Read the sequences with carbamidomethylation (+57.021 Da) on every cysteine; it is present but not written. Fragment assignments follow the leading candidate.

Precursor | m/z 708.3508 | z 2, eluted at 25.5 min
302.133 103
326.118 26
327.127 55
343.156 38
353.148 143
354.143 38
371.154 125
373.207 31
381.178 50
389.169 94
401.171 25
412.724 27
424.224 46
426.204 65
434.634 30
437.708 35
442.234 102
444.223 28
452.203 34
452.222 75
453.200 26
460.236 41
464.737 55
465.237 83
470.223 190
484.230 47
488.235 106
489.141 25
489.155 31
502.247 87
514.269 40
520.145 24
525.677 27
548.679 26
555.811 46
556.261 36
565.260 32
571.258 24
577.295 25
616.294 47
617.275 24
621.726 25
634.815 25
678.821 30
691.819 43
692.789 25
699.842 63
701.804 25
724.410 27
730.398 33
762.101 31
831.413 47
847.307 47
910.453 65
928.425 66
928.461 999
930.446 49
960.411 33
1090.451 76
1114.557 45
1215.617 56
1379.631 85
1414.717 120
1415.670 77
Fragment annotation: 302.133 b(3) | 371.154 b(4)-H2O | 373.207 y(3) | 389.169 b(4) | 460.236 a(5) | 464.737 y(8)^2 | 470.223 b(5)-H2O | 488.235 b(5) | 502.247 y(4) | 514.269 y(9)^2 | 556.261 internal PTLDE | 617.275 y(5) | 699.842 prec-NH3^2 | 831.413 y(7) | 910.453 y(8)-H2O | 928.461 y(8) | 1114.557 y(10) | 1215.617 y(11)
Ranking: {"AETSVPTLDEPEK": "very strong, 99%"}
Precursor error: +3.0 ppm
Matched intensity: 51%
Protein: Multimodular transpeptidase-transglycosylase PBP 1A (pbp1A, A0A0H3C701)
Organism: Caulobacter vibrioides
Precursor neutral mass: 1414.687 Da
Stretches of unproven order: A1-E2, T7-L8, P11-K13

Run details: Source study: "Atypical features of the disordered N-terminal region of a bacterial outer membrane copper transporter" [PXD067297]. organism=Caulobacter vibrioides NA1000. Sample details: strain: NA1000; medium: PYE. The peptides result from digestion with trypsin. Acquisition instrument: timsTOF Pro.